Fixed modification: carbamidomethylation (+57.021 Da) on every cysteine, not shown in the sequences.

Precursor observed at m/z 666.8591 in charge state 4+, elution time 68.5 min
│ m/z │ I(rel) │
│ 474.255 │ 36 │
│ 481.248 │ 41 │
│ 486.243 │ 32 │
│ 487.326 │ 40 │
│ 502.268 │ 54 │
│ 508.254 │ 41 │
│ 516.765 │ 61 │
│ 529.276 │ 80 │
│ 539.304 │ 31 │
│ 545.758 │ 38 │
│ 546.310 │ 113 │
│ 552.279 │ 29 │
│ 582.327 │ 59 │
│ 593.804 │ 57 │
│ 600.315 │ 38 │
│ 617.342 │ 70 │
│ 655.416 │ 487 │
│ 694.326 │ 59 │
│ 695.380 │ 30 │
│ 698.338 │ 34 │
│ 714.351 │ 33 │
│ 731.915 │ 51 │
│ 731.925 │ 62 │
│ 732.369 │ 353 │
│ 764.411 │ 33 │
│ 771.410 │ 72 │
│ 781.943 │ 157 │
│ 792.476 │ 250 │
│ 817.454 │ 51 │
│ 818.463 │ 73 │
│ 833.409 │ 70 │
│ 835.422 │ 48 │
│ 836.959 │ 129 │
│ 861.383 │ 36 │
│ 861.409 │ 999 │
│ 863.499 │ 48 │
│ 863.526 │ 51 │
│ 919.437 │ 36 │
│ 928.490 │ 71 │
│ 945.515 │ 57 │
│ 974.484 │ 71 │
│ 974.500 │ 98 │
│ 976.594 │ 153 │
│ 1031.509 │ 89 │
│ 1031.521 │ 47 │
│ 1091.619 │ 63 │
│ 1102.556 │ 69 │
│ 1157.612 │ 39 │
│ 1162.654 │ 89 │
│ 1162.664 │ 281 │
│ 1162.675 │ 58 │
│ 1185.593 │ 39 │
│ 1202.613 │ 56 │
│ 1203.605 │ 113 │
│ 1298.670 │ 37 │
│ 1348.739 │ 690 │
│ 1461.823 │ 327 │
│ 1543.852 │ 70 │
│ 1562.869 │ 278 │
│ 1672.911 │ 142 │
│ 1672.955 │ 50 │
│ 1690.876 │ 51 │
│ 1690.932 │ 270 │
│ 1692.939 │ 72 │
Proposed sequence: FREIADEIGATLWADIAHPAGLVAK
Confidence: very strong, 99%
Alternative assignments: none
Modifications: none | Elemental formula: C122H190N32O35 | Calculated mass: 2663.4071 Da | Bonds covered: 15 of 24 | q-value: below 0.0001 | From protein: Serine hydroxymethyltransferase (glyA, A0A3M7TFI4) | Protein positions: 176-200 | Neutral mass: 2663.407 Da
Assignments: 487.326 = y5, 529.276 = b4-NH3, 546.310 = b4, 600.315 = b5-NH3, 617.342 = b5, 655.416 = y7, 714.351 = b6-H2O, 732.369 = b6, 781.943 = y15^2, 792.476 = y8, 817.454 = y16^2, 836.959 = y17-H2O^2, 861.409 = b7, 974.500 = b8, 976.594 = y10, 1031.521 = b9, 1091.619 = y11, 1102.556 = b10, 1162.654 = y12, 1185.593 = b11-H2O, 1203.605 = b11, 1298.670 = b12-H2O, 1348.739 = y13, 1461.823 = y14, 1562.869 = y15, 1672.911 = y17-H2O, 1690.932 = y17

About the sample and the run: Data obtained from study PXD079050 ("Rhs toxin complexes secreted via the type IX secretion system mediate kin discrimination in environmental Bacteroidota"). Organism(s): Chryseobacterium nematophagum. Conditions of this sample: material: culture supernatant (secreted proteins); time: overnight culture; extract: TCA precipitation. The protease here was trypsin. Data were collected on timsTOF HT.